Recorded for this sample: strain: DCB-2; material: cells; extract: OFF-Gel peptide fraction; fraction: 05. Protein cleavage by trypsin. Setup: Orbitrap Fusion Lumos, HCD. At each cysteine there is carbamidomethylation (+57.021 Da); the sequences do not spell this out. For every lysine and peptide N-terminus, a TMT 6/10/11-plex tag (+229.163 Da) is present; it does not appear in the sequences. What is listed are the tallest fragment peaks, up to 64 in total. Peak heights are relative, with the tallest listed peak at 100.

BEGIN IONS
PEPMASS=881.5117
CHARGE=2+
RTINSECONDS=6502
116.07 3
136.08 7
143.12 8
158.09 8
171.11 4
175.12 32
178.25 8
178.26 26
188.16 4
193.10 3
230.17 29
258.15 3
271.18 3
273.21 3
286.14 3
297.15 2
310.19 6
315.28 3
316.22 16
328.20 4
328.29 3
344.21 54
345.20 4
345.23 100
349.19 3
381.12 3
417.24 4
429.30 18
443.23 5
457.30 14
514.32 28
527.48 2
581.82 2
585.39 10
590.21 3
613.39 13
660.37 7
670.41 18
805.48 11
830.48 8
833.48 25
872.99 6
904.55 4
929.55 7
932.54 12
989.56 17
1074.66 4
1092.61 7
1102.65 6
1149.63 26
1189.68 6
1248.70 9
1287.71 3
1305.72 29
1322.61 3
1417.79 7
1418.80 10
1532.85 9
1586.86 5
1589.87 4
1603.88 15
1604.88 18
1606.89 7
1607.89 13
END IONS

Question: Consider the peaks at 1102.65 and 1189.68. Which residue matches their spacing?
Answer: That is a gap of 87.03, so it matches serine (S) (residue mass 87.03).

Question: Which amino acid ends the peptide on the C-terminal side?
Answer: Arginine, written R.

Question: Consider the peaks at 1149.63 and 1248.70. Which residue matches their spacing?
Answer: The distance between the peaks is 99.07, which fits the residue mass of valine (V), 99.07.

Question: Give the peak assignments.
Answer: y1 175.12, y3 345.23, y6 660.37, y8 830.48, y9 929.55, y10 1092.61, y11 1149.63, y12 1248.70, y13 1305.72, y14 1418.80, b1 344.21, b2 457.30, b3 514.32, b4 613.39, b5 670.41, b6 833.48, b7 932.54, b8 989.56, b9 1102.65, b10 1189.68, b12 1417.79, y1-17 158.09, y2-17 271.18, y3-17 328.20, y4-17 443.23, y13-18 1287.71, a1 316.22, a2 429.30, a4 585.39, a6 805.48, a7 904.55, a9 1074.66, prec-17^2 872.99, IG-28 internal 143.12, IG internal 171.11, GIS internal 258.15, LDG internal 286.14, immonium Y 136.08, tag ion 230.17

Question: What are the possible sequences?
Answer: NIGVGYVGISLDGLR (0.99)

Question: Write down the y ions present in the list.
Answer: y1, y3, y6, y8, y9, y10, y11, y12, y13 and y14.

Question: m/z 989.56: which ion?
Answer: Identity of m/z 989.56: b8 - the first 8 residues (NIGVGYVG), charge 1+.

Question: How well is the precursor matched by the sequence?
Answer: +5.7 ppm, based on a calculated m/z of 881.5067.